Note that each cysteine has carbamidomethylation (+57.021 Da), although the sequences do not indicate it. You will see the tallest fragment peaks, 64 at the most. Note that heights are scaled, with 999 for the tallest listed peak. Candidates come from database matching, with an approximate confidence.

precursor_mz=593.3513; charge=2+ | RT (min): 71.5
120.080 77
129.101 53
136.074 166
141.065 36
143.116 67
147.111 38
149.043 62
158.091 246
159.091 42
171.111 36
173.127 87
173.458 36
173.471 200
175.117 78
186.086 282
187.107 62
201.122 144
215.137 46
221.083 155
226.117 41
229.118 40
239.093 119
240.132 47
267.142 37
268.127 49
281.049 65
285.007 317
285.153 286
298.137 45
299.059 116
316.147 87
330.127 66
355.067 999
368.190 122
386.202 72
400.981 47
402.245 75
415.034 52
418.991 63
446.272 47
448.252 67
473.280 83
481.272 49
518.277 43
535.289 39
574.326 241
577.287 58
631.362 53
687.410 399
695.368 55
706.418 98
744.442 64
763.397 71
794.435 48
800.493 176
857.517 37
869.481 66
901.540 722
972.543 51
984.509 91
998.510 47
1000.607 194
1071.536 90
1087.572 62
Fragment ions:
901.540	y9
687.410	y7
285.153	b3
186.086	b2
158.091	a2
574.326	y6
1000.607	y10
800.493	y8
201.122	int. VT
368.190	b4-H2O
173.127	int. VT-CO
473.280	y5
175.117	y1
402.245	y4
386.202	b4
143.116	int. AV-CO
481.272	b5-H2O
268.127	b3-NH3
215.137	int. TI
267.142	b3-H2O
171.111	int. AV
Best match: NAVTILTAGLGR (prob. 0.99)
Precursor mass error: +0.3 ppm
Protein match: Collagen alpha-6(VI) chain-like protein (ROHU_035255, A0A498LQS3)
Neutral mass: 1184.688 Da
Residues whose order the peaks leave open: N1-A2, G9-G11
Looks chimeric with: VDDLLLIEEK, charge 2, m/z 593.83; its peaks: y1 147.111, b3 330.127, y4 518.277, y5 631.362, y6 744.442

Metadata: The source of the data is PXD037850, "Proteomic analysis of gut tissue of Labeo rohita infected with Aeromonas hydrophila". The sample was taken from Labeo rohita. The sample: material: intestine tissue; treatment: vehicle (PBS injection); time: 48 hours post infection. Proteolysis: trypsin. Instrument: Orbitrap Fusion; fragmentation: HCD.